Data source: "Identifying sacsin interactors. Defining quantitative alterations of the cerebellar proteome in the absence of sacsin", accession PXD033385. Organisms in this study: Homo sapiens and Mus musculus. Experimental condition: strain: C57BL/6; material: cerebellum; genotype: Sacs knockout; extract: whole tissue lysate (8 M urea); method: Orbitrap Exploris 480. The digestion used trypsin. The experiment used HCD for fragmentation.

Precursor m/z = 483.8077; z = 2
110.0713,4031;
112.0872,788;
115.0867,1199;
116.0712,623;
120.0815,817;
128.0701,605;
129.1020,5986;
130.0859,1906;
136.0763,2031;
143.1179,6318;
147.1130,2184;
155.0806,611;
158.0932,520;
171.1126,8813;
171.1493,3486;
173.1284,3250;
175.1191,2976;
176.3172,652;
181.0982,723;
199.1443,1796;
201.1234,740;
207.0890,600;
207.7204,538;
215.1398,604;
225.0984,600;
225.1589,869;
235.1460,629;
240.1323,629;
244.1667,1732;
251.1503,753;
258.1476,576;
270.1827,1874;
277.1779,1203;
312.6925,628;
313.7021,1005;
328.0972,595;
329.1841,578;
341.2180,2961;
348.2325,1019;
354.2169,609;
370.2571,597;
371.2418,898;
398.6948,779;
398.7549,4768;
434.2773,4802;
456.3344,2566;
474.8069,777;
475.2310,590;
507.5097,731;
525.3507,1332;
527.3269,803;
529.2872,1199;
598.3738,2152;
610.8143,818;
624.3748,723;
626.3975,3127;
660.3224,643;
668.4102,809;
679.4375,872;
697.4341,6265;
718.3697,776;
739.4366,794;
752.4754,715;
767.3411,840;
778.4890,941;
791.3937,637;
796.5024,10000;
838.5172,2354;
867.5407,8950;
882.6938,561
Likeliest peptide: VAVVRTPPK
Confidence: secure, 99%
Mods: none; Precursor error: -1.4 ppm; Intensity explained: 61%; Backbone bonds with an ion: 7 of 8; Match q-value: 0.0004; Precursor neutral mass: 965.601 Da
What each peak is:
147.1130 y1
244.1667 y2
341.2180 y3
697.4341 y6
796.5024 y7
398.7549 y7^2
867.5407 y8
434.2773 y8^2
171.1126 b2
270.1827 b3
525.3507 b5
626.3975 b6
313.7021 b6^2
129.1020 y1-H2O
130.0859 y1-NH3
778.4890 y7-H2O
143.1179 a2
474.8069 precursor-H2O^2
171.1493 internal-VV-CO
199.1443 internal-VV
112.0872 imm. R-NH3